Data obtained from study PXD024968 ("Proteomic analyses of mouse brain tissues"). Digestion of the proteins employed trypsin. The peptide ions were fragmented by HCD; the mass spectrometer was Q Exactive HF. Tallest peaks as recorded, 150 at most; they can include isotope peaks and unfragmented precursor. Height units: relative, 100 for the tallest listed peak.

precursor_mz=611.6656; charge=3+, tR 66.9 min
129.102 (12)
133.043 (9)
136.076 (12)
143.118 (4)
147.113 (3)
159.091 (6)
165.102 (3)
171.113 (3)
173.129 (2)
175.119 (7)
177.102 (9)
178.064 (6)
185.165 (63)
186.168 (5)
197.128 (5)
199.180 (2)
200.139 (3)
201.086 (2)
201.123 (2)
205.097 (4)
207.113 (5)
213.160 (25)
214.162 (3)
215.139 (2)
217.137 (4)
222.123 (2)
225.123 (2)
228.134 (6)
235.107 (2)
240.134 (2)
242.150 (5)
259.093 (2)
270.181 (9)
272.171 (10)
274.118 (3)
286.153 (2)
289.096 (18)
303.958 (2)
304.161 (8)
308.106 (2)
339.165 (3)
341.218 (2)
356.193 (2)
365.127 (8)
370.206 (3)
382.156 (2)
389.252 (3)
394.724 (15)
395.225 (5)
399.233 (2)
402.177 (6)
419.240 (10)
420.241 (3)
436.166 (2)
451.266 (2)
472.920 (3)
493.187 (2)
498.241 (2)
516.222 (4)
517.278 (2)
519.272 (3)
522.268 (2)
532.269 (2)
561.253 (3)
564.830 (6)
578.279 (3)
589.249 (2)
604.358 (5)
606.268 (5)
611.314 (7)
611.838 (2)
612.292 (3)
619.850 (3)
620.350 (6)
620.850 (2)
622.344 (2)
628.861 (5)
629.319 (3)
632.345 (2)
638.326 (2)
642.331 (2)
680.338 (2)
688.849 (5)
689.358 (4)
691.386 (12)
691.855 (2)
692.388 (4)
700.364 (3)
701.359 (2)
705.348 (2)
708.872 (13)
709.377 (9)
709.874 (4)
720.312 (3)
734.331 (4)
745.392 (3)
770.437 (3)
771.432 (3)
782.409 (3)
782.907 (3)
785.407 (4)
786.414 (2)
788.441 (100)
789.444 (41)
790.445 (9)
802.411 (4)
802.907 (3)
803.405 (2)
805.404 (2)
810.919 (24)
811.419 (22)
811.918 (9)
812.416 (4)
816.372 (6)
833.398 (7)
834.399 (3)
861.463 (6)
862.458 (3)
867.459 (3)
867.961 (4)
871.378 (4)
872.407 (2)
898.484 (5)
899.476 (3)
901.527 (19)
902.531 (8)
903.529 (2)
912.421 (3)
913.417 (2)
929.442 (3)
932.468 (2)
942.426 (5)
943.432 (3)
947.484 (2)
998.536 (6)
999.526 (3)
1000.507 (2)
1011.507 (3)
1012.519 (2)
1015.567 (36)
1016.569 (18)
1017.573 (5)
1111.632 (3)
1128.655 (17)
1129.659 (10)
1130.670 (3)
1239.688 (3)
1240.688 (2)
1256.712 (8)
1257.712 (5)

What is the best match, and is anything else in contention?
VLGFC[Carbamidomethyl]QLNLPSGKFPR [0.99]

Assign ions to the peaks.
y1 at 175.12; y2 at 272.17; y3 at 419.24; y5 at 604.36; y6 at 691.39; y7 at 788.44; y7++ at 394.72; y8 at 901.53; y8++ at 451.27; y9 at 1015.57; y10 at 1128.66; y10++ at 564.83; y11 at 1256.71; y11++ at 628.86; y12++ at 708.87; y13++ at 782.41; y14++ at 810.92; y15++ at 867.46; b2 at 213.16; b3 at 270.18; b8 at 932.47; y7-H2O at 770.44; y9-NH3 at 998.54; y10-NH3 at 1111.63; y11-NH3 at 1239.69; y11-H2O++ at 619.85; y11-NH3++ at 620.35; y12-NH3++ at 700.36; y14-NH3++ at 802.41; a2 at 185.17; LG-CO internal at 143.12; LG internal at 171.11; GF-CO internal at 177.10; LN-CO internal at 200.14; GF internal at 205.10; LN internal at 228.13; QL internal at 242.15; C[Carbamidomethyl]Q internal at 289.10; FC[Carbamidomethyl] internal at 308.11; LNL internal at 341.22; QLN internal at 356.19; GFC[Carbamidomethyl] internal at 365.13; PSGK internal at 370.21; C[Carbamidomethyl]QL internal at 402.18; FC[Carbamidomethyl]Q internal at 436.17; GFC[Carbamidomethyl]Q internal at 493.19; C[Carbamidomethyl]QLN internal at 516.22; PSGKF internal at 517.28; Imm-C(cam) at 133.04; a2 M+1 at 186.17; b2 M+1 at 214.16; y7++ M+1 at 395.23; y3 M+1 at 420.24; y11-NH3++ M+1 at 620.85; y6 M+1 at 692.39; y12++ M+1 at 709.38; y12++ M+2 at 709.87; y13++ M+1 at 782.91; y7 M+1 at 789.44; y7 M+2 at 790.45; y14-NH3++ M+1 at 802.91; y14-NH3++ M+2 at 803.41; y14++ M+1 at 811.42; y14++ M+2 at 811.92; y14++ M+3 at 812.42; y15++ M+1 at 867.96; y8 M+1 at 902.53; y8 M+2 at 903.53; y9 M+1 at 1016.57; y9 M+2 at 1017.57; y10 M+1 at 1129.66; y10 M+2 at 1130.67; y11-NH3 M+1 at 1240.69; y11 M+1 at 1257.71

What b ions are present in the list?
b2, b3 and b8.

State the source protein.
Sodium/potassium-transporting ATPase subunit alpha-2 (Atp1a2, Q6PIE5), residues 549 to 564.